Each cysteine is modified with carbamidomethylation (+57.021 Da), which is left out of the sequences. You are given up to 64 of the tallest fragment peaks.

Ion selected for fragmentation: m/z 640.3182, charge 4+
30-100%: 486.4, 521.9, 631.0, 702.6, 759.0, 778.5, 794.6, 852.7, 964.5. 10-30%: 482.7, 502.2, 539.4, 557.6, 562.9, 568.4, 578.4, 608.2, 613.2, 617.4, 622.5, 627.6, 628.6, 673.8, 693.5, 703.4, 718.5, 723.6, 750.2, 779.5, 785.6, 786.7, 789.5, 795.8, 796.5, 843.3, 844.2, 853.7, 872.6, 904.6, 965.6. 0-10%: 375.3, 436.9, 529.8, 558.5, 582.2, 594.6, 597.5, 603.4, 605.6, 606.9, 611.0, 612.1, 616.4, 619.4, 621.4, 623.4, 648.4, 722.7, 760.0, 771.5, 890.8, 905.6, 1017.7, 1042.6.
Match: FQQLVQQVALGTMAHCQNLTDR
Probability correct: 90%
Modifications: only the fixed ones
Theoretical neutral mass: 2557.2530 Da
Error: -3.6 ppm
Intensity explained: 26%
Protein's organism: Mus musculus
Measured neutral mass: 2557.244 Da
Order not fixed by the main ion series: F1-V5, T12-R22
Assigned peaks: 606.9 b11^2 | 616.4 b5 | 648.4 b12-18^2 or y17^3 | 673.8 y11^2 | 702.6 y12^2 | 759.0 y13^2 | 794.6 y14^2 | 844.2 y15^2 | 872.6 b7 | 1042.6 b9

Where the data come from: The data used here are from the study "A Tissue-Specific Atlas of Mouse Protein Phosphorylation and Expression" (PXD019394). The sample was prepared from Mus musculus. The sample: run type: fraction series; material: brain; extract: whole proteome, in-gel tryptic digest; fraction: 10. The enzyme used for digestion was trypsin. Data were collected with CID fragmentation on LTQ Orbitrap. Fragments were measured at unit resolution, so match them within 0.5 m/z.